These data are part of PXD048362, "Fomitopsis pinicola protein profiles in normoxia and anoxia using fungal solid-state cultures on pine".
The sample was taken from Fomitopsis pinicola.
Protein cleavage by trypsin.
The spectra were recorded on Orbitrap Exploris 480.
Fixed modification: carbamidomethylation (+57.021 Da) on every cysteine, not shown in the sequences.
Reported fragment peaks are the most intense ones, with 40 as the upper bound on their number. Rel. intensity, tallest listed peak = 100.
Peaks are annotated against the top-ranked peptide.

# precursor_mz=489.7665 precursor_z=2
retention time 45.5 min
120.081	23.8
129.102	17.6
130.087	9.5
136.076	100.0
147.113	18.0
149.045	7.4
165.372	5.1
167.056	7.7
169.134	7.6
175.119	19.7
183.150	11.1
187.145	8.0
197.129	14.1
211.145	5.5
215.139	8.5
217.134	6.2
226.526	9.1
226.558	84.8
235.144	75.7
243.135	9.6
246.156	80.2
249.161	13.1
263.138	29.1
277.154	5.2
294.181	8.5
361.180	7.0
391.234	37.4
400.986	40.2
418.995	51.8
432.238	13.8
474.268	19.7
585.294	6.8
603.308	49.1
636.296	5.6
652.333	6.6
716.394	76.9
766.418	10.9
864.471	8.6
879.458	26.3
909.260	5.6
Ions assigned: 175.119 is y1 +R, 246.156 is y2 +A, 361.180 is y3 +D, 474.268 is y4 +I, 603.308 is y5 +E, 716.394 is y6 +I, 879.458 is y7 +Y, 263.138 is b2 +VY, 585.294 is y5-H2O, 235.144 is a2, 215.139 is int. IE-CO, 243.135 is int. IE, 249.161 is int. YI-CO, 277.154 is int. YI, 136.076 is imm Y
Candidates:
* VYIEIDAR, probability 95%
PTMs: none
Theoretical neutral mass: 977.5182 Da
Error: +0.3 ppm
Stretches of unproven order: none